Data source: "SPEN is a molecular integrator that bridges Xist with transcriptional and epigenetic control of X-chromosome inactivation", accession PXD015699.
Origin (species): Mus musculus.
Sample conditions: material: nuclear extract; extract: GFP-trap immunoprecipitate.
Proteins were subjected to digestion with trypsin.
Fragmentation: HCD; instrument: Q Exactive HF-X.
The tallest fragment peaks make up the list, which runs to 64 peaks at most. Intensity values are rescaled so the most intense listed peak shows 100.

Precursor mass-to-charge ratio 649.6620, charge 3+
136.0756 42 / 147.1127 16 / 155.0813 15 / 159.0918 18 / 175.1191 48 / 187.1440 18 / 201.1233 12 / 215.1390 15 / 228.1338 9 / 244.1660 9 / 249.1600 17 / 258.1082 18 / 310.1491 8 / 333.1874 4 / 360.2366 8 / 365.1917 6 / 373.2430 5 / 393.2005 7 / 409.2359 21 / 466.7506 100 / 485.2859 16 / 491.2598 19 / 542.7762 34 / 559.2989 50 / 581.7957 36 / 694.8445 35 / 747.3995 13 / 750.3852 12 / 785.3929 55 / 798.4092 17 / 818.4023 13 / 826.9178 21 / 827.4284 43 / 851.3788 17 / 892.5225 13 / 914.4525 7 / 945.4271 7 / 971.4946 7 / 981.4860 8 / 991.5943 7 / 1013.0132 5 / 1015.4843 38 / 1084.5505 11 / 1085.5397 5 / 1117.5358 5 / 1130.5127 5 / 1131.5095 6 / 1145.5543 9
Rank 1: YLLRRDDTEPEPWTR
Match probability: 0.90
Close rivals: -
Modifications: none; Mass error: -0.2 ppm; Intensity explained: 56%; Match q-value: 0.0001; From protein: E3 ubiquitin-protein ligase UHRF1 (Uhrf1, Q8VDF2); Location: 582-596; Precursor neutral mass: 1945.964 Da; Order not shown by the fragments: Y1-D6, T8-E9, P10-E11, P12-T14
Marked peaks: Imm-Y = 136.08, Imm-W = 159.09, y(1) = 175.12, a(2) = 249.16, y(6)^2 = 393.20, b(6)^2 = 409.24, b(7)^2 = 466.75, y(4) = 559.30, b(9)^2 = 581.80, b(11)^2 = 694.84, y(6) = 785.39, y(13)-H2O^2 = 826.92, y(8) = 1015.48, y(9) = 1130.51, y(9) M+1 = 1131.51, b(9)-NH3 = 1145.55